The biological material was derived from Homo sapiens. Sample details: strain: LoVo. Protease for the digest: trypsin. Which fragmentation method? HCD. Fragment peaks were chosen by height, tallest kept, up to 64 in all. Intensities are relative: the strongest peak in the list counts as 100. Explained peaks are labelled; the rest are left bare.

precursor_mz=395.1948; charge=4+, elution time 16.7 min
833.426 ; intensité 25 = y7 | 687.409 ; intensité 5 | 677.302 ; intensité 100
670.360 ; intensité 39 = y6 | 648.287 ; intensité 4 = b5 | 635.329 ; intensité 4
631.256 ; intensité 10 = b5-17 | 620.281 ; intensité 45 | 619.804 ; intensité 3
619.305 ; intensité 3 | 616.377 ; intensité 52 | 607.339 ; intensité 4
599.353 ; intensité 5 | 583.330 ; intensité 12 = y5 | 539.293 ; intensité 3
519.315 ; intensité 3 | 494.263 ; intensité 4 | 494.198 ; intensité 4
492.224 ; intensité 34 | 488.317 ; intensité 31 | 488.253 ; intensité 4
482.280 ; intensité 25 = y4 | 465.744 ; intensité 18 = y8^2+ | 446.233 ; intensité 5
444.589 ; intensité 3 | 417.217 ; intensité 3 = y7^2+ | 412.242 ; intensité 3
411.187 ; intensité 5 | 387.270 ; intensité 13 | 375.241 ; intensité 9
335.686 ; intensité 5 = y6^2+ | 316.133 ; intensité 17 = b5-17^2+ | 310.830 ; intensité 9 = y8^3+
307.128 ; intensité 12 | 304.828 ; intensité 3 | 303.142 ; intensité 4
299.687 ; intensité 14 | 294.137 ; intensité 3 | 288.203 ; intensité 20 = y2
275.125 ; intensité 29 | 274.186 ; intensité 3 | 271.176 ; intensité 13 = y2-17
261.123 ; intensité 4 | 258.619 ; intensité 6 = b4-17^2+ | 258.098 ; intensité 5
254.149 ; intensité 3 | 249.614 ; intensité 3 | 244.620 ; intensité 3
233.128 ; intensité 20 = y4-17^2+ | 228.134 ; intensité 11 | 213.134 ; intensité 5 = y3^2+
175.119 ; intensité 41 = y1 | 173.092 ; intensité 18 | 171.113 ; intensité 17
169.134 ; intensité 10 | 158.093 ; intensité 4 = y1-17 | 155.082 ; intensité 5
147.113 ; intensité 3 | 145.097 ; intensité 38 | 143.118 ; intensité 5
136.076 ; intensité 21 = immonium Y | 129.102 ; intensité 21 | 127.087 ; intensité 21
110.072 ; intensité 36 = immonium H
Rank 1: (+43.01)-HHKSDPYSTGHLR
Assignment confidence: probable, 95%
Modified residues: carbamylation on the N-terminus; Calculated monoisotopic mass: 1576.7495 Da; Backbone bonds with an ion: 8 of 12; From protein: Bromodomain-containing protein 4 (BRD4, O60885); Residues: 1048-1060; Taxon: Homo sapiens